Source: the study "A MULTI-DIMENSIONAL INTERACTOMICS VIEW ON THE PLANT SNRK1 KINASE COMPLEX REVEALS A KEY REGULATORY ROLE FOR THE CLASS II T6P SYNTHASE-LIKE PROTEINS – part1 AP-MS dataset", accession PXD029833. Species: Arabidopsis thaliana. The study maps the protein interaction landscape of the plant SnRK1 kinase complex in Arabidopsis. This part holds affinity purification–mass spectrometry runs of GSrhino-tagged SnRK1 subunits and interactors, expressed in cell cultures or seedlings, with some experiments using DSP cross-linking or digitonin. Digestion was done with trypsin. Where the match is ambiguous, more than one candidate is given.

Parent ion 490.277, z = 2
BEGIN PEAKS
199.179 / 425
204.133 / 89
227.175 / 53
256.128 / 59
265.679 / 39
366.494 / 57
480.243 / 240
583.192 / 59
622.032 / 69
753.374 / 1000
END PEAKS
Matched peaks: y2 +GK = 204.133 | y4 +FE = 480.243 | y7 +SSV = 753.374 | b2 +LI = 227.175 | a2 = 199.179
Best candidate: LISSVFEGK
ID confidence: 0.90
Runners-up: nothing close
Matched intensity: 86%; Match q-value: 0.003; Neutral mass: 978.539 Da